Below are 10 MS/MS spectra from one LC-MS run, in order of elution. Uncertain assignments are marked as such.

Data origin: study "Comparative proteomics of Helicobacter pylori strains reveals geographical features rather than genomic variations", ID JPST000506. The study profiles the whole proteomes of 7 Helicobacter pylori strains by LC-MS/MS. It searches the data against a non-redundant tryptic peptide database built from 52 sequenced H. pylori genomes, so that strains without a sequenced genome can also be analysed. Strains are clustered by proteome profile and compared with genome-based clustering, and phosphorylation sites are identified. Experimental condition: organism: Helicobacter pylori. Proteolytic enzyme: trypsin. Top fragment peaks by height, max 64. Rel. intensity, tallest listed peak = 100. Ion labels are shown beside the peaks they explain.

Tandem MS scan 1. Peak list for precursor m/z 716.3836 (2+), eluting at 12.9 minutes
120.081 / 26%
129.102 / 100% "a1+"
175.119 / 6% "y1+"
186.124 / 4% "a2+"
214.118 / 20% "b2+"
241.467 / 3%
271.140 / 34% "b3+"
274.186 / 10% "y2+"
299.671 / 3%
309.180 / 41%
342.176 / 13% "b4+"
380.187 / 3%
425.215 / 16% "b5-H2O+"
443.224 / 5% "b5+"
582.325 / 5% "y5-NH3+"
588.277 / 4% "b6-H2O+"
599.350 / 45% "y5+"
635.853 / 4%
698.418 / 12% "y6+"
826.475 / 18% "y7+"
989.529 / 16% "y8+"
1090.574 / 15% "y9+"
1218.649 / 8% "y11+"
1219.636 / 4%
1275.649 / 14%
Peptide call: [Carbamidomethyl]-VGGATYQVPVEVR - 0.70; something unlisted - 0.30
Precursor neutral mass: 1430.753 Da

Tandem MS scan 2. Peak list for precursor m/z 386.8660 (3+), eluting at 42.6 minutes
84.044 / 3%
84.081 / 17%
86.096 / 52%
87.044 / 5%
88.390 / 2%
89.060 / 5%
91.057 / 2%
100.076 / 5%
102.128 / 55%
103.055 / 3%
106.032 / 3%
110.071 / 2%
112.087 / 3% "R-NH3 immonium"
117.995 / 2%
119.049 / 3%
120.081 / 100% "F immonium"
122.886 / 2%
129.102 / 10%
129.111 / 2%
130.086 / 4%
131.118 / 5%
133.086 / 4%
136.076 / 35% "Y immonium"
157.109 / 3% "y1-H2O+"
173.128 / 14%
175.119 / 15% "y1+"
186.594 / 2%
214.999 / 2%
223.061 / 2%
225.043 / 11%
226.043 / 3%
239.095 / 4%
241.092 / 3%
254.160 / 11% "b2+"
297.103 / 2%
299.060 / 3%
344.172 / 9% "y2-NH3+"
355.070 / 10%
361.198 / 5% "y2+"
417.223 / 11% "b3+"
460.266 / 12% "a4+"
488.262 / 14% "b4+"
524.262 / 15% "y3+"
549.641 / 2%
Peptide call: RPYAFYWR - 0.99
PTMs: none
Precursor neutral mass: 1157.576 Da

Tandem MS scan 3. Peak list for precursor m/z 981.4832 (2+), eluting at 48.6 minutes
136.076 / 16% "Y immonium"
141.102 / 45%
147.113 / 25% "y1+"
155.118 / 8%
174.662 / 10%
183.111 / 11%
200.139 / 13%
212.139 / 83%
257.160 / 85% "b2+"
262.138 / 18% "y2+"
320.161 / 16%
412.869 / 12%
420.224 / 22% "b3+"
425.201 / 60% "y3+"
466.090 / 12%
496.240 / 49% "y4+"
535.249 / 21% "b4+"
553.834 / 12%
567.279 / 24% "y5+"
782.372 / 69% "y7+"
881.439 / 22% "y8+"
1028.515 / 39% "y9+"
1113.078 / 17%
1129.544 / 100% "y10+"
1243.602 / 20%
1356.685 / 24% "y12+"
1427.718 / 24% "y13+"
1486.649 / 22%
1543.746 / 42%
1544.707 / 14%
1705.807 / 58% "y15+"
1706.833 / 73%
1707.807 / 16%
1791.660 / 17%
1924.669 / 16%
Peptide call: [Carbamidomethyl]-AKYDANITFVSQAAYDK - 0.65; AK[Carbamidomethyl]YDANITFVSQAAYDK - 0.10; something unlisted - 0.25
The doubt is over which residue is modified.
Precursor neutral mass: 1960.952 Da

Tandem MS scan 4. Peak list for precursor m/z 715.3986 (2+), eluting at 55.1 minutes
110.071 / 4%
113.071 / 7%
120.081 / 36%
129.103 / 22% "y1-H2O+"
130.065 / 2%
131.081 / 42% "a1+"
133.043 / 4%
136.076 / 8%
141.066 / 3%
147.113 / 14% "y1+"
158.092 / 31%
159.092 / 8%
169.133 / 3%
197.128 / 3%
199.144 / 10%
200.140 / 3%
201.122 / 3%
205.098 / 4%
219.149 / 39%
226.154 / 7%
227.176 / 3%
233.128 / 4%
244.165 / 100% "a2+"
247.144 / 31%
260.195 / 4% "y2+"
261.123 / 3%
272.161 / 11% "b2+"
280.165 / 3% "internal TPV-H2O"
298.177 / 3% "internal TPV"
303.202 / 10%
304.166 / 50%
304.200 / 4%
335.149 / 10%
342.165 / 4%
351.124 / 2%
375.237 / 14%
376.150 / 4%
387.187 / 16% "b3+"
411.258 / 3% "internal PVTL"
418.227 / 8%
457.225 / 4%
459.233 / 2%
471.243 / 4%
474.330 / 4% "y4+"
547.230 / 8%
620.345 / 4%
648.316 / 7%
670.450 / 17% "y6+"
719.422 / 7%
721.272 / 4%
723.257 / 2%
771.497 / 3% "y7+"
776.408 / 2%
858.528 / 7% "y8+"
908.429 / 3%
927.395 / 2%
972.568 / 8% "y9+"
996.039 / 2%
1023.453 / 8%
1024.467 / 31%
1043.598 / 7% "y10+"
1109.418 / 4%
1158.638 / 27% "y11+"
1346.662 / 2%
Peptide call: [Carbamidomethyl]-TIDANSTPVTLLK - 0.70; something unlisted - 0.30
Precursor neutral mass: 1428.783 Da

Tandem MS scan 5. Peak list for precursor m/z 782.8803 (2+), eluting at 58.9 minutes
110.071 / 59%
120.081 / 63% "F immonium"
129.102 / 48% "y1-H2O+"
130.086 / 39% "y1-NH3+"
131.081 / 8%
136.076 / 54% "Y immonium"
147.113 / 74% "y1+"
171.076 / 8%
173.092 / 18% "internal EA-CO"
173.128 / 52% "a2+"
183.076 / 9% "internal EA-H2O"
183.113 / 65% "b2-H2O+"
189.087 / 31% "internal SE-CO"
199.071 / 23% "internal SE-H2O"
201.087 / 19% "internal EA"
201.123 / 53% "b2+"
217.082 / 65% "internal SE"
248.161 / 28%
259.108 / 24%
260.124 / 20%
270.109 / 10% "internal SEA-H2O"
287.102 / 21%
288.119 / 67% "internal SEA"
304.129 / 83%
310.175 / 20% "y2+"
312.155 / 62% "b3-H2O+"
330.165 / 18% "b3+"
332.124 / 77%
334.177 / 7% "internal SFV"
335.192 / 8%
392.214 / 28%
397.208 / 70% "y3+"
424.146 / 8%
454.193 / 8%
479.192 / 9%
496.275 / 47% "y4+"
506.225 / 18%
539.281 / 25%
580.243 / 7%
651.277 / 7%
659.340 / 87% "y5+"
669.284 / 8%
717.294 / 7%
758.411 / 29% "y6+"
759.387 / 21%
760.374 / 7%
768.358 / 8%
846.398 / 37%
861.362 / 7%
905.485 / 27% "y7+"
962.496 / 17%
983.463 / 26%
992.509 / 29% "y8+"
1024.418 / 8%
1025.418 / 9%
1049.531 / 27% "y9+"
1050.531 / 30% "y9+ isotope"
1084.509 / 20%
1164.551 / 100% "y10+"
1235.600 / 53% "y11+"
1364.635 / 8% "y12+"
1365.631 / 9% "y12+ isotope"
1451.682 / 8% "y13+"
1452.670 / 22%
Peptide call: ISEAN[Deamidated]GSFVYVSYK - 0.99
PTMs: deamidation on N5
Precursor neutral mass: 1563.746 Da

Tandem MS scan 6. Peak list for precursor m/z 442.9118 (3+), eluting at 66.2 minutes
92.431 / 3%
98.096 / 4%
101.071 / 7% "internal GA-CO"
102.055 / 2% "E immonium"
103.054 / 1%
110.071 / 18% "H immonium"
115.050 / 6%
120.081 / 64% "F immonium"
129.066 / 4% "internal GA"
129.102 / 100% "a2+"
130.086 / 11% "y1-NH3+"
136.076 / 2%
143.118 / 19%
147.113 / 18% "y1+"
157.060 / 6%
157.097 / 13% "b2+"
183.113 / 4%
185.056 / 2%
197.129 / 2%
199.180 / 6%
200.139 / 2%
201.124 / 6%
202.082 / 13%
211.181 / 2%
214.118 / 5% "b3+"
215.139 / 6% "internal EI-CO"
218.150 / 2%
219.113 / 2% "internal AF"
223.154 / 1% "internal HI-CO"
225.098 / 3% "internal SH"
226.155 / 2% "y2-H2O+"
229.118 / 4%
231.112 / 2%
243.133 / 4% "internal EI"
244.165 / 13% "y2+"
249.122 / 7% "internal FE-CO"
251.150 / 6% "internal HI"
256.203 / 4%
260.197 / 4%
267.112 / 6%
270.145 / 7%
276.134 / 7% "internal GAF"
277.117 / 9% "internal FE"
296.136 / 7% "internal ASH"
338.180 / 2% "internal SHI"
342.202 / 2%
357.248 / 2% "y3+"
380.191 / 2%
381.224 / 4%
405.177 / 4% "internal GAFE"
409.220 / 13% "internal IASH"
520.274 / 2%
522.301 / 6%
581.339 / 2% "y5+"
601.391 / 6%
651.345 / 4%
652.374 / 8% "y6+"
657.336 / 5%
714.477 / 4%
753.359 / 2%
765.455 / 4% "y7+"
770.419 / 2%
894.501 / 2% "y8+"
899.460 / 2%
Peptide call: GVGAFEIASHIPK as its M+1 isotope - 0.99
PTMs: none
Source protein: 3-dehydroquinate synthase (aroB, Q9ZMF2)
Precursor neutral mass: 1325.714 Da (M+1 peak)

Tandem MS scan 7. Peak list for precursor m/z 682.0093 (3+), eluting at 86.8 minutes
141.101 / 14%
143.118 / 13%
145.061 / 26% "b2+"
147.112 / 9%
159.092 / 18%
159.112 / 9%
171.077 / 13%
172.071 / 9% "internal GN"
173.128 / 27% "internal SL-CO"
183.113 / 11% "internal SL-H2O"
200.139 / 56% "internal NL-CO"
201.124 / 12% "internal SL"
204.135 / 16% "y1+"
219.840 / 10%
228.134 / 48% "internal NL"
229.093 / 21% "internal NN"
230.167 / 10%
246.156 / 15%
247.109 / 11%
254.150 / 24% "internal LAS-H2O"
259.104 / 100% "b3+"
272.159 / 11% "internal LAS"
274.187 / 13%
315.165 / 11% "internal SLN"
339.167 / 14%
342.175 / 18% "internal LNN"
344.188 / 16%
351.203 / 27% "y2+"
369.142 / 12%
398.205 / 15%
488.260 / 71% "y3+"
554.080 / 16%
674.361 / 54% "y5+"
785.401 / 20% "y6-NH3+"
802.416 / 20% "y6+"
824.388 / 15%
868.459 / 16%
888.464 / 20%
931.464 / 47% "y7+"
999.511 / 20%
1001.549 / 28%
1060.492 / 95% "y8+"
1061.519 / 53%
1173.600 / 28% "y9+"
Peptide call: SGNLASLNNLEEQSVHFK[Carbamidomethyl] - 0.45; SGNLASLNNLEEQSVH[Carbamidomethyl]FK - 0.20; something unlisted - 0.35
The doubt is over which residue is modified.
Precursor neutral mass: 2043.006 Da

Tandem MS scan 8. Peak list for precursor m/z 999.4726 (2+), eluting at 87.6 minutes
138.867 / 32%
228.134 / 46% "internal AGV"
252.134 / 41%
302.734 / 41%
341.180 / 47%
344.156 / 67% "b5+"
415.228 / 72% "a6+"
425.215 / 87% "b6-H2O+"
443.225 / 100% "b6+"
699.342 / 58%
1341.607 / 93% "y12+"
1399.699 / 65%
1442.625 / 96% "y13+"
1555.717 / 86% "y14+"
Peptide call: AGSAGVITNN[Deamidated]TWGSGC[Carbamidomethyl]AFVK - 0.30; AGSAGVITN[Deamidated]NTWGSGC[Carbamidomethyl]AFVK - 0.25; something unlisted - 0.45
The doubt is over which residue is modified.
Precursor neutral mass: 1996.931 Da

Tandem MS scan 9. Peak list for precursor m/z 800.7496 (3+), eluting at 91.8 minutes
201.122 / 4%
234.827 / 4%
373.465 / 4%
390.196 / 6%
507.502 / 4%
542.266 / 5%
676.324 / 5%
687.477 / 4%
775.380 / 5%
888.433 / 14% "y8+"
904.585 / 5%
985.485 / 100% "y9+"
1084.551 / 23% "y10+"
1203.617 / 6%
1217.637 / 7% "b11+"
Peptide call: IKN[Deamidated]GVVENYQAVVPSTWNAGPR - 0.50; IKNGVVEN[Deamidated]YQAVVPSTWNAGPR - 0.10; something unlisted - 0.40
Precursor neutral mass: 2399.227 Da

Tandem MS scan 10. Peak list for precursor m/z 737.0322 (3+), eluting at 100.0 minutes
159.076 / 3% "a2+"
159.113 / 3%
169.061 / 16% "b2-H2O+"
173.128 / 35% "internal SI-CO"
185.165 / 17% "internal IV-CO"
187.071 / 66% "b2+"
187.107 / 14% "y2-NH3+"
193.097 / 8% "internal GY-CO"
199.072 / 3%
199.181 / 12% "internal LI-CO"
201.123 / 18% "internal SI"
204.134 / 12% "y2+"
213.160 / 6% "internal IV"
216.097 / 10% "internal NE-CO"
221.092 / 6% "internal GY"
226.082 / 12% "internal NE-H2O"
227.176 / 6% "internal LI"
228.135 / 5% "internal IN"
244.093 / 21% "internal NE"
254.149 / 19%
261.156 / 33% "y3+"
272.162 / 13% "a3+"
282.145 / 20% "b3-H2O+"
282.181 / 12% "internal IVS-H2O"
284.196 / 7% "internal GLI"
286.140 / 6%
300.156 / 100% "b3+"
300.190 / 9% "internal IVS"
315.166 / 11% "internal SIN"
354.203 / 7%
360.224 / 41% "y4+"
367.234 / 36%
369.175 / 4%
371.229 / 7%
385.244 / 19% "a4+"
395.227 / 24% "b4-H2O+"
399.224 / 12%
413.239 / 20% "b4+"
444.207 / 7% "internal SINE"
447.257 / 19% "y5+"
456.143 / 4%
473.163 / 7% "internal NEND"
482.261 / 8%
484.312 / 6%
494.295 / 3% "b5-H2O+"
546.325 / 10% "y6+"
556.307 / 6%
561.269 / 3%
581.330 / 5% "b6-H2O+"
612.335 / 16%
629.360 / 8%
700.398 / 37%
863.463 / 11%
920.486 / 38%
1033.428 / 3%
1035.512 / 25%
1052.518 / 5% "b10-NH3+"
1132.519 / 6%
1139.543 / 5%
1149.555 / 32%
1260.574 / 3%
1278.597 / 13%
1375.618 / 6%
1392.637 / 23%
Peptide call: EGLIVSINENDGYAM[Carbamidomethyl]VSVGGK - 0.20; EGLIVSINEND[Carbamidomethyl]GYAMVSVGGK - 0.05; EGLIVSINE[Carbamidomethyl]NDGYAMVSVGGK - 0.05; something unlisted - 0.70
The doubt is over which residue is modified.
Precursor neutral mass: 2208.075 Da